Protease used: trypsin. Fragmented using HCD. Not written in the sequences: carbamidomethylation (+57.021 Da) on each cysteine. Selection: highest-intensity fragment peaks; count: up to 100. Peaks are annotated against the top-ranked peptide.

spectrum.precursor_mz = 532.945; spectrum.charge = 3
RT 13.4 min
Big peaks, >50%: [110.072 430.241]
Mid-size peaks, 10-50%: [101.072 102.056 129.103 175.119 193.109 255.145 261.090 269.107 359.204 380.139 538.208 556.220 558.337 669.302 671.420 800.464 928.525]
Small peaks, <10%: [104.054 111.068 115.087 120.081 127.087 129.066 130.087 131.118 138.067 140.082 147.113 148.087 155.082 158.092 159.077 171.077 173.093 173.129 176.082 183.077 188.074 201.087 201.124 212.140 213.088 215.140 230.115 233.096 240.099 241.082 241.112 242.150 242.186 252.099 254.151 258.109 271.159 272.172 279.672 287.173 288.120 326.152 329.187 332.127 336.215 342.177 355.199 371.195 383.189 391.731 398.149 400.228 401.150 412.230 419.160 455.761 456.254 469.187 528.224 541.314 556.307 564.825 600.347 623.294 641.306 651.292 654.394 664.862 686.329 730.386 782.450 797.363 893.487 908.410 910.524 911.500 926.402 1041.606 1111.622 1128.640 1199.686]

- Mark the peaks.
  [(101.072, "imm(Q)"), (102.056, "imm(E)"), (104.054, "imm(M)"), (110.072, "imm(H)"), (158.092, "y1-NH3"), (159.077, "int(AS)"), (173.093, "int(EA-CO)"), (173.129, "int(SL-CO)"), (175.119, "y1"), (183.077, "int(EA-H2O)"), (201.087, "int(EA)"), (201.124, "int(SL)"), (230.115, "int(QE-CO)"), (233.096, "int(ME-CO)"), (240.099, "int(QE-H2O)"), (241.112, "a2"), (242.150, "int(LQ)"), (242.186, "int(LK)"), (255.145, "y2-NH3"), (258.109, "int(QE)"), (261.090, "int(ME)"), (269.107, "b2"), (271.159, "y5-NH3^2"), (272.172, "y2"), (279.672, "y5^2"), (287.173, "int(KAS)"), (288.120, "int(EAS)"), (326.152, "b6-H2O^2"), (332.127, "int(MEA)"), (336.215, "y6^2"), (342.177, "y3-NH3"), (359.204, "y3"), (371.195, "int(LQE)"), (380.139, "b3-H2O"), (391.731, "y7-H2O^2"), (398.149, "b3"), (412.230, "y4-H2O"), (419.160, "int(MEAS)"), (430.241, "y4"), (455.761, "y8-H2O^2"), (456.254, "y8-NH3^2"), (469.187, "b4"), (528.224, "a5"), (538.208, "b5-H2O"), (541.314, "y5-NH3"), (556.220, "b5"), (556.307, "y10-NH3^2"), (558.337, "y5"), (564.825, "y10^2"), (600.347, "y11^2"), (641.306, "a6"), (651.292, "b6-H2O"), (654.394, "y6-NH3"), (664.862, "y12^2"), (669.302, "b6"), (671.420, "y6"), (730.386, "y13^2"), (782.450, "y7-H2O"), (797.363, "b7"), (800.464, "y7"), (911.500, "y8-NH3"), (926.402, "b8"), (928.525, "y8"), (1041.606, "y9"), (1111.622, "y10-NH3"), (1128.640, "y10"), (1199.686, "y11")]

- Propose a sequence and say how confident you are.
  * HMEASLQELKASPR: 99%

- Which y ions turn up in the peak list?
  y1, y2, y3, y4, y5, y6, y7, y8, y9, y10, y11, y12 and y13.

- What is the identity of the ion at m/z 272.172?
  Ion: y2. m/z: 272.172. Corresponds to the last 2 residues (PR), charge 1+.

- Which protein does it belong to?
  Insulin-like growth factor-binding protein 5 (IGFBP5, P24593), residues 195 to 208.

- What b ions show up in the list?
  b2, b3, b4, b5, b6, b7 and b8.